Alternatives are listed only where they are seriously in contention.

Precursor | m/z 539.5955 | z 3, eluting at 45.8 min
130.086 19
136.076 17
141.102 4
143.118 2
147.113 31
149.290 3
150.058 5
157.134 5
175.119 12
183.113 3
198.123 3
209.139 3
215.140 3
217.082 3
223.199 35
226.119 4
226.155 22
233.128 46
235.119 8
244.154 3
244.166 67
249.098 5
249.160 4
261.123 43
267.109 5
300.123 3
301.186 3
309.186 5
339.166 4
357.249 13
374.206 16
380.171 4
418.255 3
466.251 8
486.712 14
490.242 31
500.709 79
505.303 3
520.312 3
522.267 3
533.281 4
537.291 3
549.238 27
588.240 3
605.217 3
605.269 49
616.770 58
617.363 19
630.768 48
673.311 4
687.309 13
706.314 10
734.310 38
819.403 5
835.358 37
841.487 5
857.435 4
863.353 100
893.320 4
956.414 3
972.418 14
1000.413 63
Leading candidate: RAFDDEEHPYLPK
P(correct): 99%
Alternative assignments: n/a
Chemical formula: C73H105N19O23 | Calculated monoisotopic mass: 1615.7631 Da | Mass error: +1.0 ppm | Share of listed intensity explained: 78% | Bond coverage: 9 of 12 | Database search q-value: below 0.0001 | Measured neutral mass: 1615.765 Da | Stretches of unproven order: R1-D4
Identified fragments:
ion	m/z
y1	147.11
y2	244.17
y3	357.25
y4	520.31
y5	617.36
y5^2+	309.19
b4	490.24
b5	605.27
b6	734.31
b7	863.35
b8	1000.41
b8^2+	500.71
b9^2+	549.24
b10^2+	630.77
b11^2+	687.31
y1-NH3	130.09
y2-H2O	226.16
b5-NH3	588.24
a6	706.31
a7	835.36
a8	972.42
internal-PY-CO	233.13
internal-HP	235.12
internal-EH-H2O	249.10
internal-PY	261.12
internal-EH	267.11
internal-PYL	374.21
Y immonium	136.08

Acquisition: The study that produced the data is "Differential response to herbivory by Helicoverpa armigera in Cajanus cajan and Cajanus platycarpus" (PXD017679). Material from Cajanus cajan was analysed. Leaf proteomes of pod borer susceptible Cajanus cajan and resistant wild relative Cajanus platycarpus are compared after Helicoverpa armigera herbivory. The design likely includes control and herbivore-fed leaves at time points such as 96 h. Recorded for this sample: material: leaf. The enzyme used for digestion was trypsin. The experiment used Q Exactive HF as its mass spectrometer.